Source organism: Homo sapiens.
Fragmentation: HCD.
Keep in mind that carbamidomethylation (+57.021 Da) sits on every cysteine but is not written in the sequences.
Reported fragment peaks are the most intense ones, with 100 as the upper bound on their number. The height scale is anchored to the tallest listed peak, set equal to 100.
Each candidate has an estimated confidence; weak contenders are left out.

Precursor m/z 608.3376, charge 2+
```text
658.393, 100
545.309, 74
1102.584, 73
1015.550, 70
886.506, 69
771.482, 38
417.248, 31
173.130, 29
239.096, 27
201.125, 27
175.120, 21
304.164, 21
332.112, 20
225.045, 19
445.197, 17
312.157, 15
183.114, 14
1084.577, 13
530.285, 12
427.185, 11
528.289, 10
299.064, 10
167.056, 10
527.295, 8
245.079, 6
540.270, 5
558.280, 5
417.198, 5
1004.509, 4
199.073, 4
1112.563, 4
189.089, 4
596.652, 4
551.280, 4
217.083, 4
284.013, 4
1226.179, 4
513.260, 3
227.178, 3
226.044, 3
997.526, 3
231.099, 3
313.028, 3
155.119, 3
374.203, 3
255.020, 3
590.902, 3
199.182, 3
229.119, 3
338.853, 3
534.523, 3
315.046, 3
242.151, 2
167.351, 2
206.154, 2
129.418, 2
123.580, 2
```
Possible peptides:
1. LSEDLLQIER (confident)
Monoisotopic mass: 1214.6507 Da
Error: +8.2 ppm
Intensity explained: 83%
Cleavages seen: 9 of 9
Taxon: Homo sapiens
Matched peaks: 173.13 -> a2 | 175.12 -> y1 | 183.11 -> b2-H2O | 189.09 -> internal-SE-CO | 199.07 -> internal-SE-H2O | 199.18 -> internal-LL-CO | 201.13 -> b2 | 217.08 -> internal-SE | 227.18 -> internal-LL | 229.12 -> internal-DL | 242.15 -> internal-LQ | 245.08 -> internal-ED | 304.16 -> y2 | 312.16 -> b3-H2O | 332.11 -> internal-SED | 417.25 -> y3 | 427.19 -> b4-H2O | 445.20 -> b4 | 527.30 -> y4-H2O | 530.29 -> a5 | 540.27 -> b5-H2O | 545.31 -> y4 | 558.28 -> b5 | 658.39 -> y5 | 771.48 -> y6 | 886.51 -> y7 | 1015.55 -> y8 | 1084.58 -> y9-H2O | 1102.58 -> y9